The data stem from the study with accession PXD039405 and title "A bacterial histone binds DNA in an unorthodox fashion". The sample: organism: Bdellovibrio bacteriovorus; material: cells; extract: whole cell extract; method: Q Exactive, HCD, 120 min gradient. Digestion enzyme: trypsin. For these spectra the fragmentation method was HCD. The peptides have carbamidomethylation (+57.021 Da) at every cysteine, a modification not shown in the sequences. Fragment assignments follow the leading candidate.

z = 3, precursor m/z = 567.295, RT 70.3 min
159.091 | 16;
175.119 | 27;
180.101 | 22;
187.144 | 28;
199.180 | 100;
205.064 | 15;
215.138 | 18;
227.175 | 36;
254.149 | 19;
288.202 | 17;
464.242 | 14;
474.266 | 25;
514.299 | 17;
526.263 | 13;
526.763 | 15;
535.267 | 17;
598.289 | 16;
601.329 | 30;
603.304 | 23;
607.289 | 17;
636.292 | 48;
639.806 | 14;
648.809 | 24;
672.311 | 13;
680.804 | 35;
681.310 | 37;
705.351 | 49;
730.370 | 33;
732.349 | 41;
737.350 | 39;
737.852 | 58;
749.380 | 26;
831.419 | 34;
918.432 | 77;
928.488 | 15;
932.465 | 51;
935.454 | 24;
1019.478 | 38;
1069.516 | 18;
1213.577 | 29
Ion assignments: 175.119 = y1, 474.266 = y4, 603.304 = y5, 732.349 = y6, 831.419 = y7, 932.465 = y8, 1069.516 = y9, 535.267 = y9++, 1213.577 = y11, 607.289 = y11++, 680.804 = y12++, 737.350 = y13++, 227.175 = b2, 526.263 = y9-H2O++, 598.289 = y11-H2O++, 648.809 = y12-CH4SO++, 705.351 = y13-CH4SO++, 199.180 = a2, 205.064 = int(M(ox)G), 526.763 = y9-H2O++ 13C, 681.310 = y12++ 13C, 737.852 = y13++ 13C
Best hit: IIIM(ox)GSHTVEEGIER (99%)
Calculated monoisotopic mass: 1698.8611 Da; Explained intensity: 60%; Cleavages seen: 10 of 14; Taxon: Bdellovibrio bacteriovorus; Measured neutral mass: 1698.863 Da; Stretches of unproven order: G5-S6, G12-E14